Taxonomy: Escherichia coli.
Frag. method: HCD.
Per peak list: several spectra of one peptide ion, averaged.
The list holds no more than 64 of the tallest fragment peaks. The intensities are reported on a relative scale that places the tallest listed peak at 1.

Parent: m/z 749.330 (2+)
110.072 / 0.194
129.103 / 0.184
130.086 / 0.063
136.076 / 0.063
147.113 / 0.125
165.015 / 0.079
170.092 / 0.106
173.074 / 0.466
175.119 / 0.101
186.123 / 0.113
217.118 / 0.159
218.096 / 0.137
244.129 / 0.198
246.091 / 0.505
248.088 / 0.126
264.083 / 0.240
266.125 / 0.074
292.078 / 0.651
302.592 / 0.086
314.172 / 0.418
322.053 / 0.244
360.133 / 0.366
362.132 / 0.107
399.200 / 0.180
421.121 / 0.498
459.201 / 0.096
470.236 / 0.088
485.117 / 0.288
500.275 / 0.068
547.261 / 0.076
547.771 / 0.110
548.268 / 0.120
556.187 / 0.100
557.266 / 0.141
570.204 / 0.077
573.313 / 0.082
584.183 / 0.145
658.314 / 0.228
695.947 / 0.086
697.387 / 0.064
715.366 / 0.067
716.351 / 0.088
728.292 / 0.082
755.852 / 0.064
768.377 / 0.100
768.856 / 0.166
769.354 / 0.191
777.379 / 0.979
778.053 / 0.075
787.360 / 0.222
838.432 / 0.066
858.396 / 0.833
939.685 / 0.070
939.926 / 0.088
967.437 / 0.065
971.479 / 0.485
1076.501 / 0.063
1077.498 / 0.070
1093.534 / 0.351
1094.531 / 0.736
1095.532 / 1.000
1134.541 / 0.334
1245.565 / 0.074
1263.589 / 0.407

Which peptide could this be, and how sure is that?
VC(+31.99)EYIAETSAHDK
ID confidence: confident, 99%

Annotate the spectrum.
147.113 is y1, 399.200 is y3, 470.236 is y4, 557.266 is y5, 658.314 is y6, 787.360 is y7, 858.396 is y8, 971.479 is y9, 1134.541 is y10, 1263.589 is y11, 129.103 is y1-H2O, 130.086 is y1-NH3, 244.129 is y2-H2O, 769.354 is y7-H2O, 1245.565 is y11-H2O, 314.172 is internal IAE, 110.072 is immonium H, 136.076 is immonium Y

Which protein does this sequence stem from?
Formate dehydrogenase-O major subunit (fdoG, P32176), residues 390 to 402.

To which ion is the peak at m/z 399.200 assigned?
At m/z 399.200: y3, corresponding to the last 3 residues (HDK), charge 1+.